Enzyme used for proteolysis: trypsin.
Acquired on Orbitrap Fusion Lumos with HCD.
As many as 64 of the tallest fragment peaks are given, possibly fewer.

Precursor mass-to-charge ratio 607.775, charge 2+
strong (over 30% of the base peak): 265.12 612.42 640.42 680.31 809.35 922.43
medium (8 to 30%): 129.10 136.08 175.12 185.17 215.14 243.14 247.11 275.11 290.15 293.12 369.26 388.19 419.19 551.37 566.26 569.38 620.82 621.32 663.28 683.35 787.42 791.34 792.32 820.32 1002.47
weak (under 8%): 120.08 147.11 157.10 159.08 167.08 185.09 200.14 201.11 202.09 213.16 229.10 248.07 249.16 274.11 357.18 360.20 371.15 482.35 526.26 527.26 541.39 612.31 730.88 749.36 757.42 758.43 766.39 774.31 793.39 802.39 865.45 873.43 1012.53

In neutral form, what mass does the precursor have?
Evaluating 2 × (m/z − 1.00728) gives 1213.535 Da.

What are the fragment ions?
175.12: y1 +R, 290.15: y2 +D, 419.19: y3 +E, 566.26: y4 +F, 680.31: y5 +N, 809.35: y6 +E, 922.43: y7 +L, 293.12: b2 +EY, 663.28: y5-NH3, 791.34: y6-H2O, 792.32: y6-NH3, 275.11: b2-H2O, 388.19: b3-H2O, 265.12: a2, 215.14: int. LE-CO, 243.14: int. LE, 357.18: int. LEN, 120.08: imm. F, 136.08: imm. Y

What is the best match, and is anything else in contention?
EYLENFEDR
Conf.: 0.99

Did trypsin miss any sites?
Count: 0.